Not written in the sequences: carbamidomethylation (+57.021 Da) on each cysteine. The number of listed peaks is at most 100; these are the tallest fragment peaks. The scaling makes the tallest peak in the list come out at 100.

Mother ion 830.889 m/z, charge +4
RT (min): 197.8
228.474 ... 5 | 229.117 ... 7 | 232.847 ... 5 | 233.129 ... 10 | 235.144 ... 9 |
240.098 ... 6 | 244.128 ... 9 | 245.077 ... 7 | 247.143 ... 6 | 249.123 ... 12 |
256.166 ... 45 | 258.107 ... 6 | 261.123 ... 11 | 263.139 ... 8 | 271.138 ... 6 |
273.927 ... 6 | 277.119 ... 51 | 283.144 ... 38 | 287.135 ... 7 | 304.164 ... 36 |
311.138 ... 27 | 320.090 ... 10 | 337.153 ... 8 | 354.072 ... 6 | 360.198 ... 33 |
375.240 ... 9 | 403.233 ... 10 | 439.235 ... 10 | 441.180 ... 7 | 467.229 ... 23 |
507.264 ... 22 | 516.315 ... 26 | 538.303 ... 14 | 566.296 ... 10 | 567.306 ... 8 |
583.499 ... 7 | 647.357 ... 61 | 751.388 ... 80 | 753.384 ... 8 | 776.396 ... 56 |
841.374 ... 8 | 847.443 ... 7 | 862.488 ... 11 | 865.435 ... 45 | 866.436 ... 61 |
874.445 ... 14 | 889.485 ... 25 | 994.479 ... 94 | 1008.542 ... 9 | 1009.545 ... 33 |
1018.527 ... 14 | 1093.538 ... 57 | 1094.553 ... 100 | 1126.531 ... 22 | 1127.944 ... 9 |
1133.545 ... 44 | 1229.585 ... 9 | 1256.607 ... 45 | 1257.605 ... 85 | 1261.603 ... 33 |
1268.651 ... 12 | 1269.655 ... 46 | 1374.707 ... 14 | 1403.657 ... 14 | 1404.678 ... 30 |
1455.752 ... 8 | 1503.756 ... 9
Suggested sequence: DAGDKDKEQELSEEDKQ(deam)LQDELEMLVER
Confidence: possible, 40%
Not ruled out: DAGDKDKEQ(deam)ELSEEDKQLQDELEMLVER - unlikely, 35%; DAGDKDKEQELSEEDKQLQDELEMLVER at M+1 - unlikely, 15%
Protein's organism: Homo sapiens
Ion assignments (first sequence): 287.14 [b8³⁺]; 304.16 [y2]; 403.23 [y3]; 516.32 [y4]; 647.36 [y5]; 776.40 [y6]; 841.37 [b8-H2O]; 865.44 [y14-NH3²⁺]; 889.49 [y7]; 994.48 [y16-NH3²⁺]; 1018.53 [y8]; 1133.55 [y9]; 1229.59 [b11]; 1261.60 [y10]; 1374.71 [y11]; 1503.76 [y12]
Another precursor seems to contribute: VGVFYVENPFFGQR (2+, m/z 829.92): 256.17 [b3]; 360.20 [y3]; 566.30 [b5]; 751.39 [y6]; 1256.61 [y10]

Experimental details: Taxon: Homo sapiens. Recorded for this sample: material: colon mucosa biopsy; clinical group: rheumatoid arthritis, gastrointestinal healthy; method: label-free LC-MS/MS, Q Exactive Plus, positive DDA. The digesting enzyme was trypsin. Fragmentation method: HCD.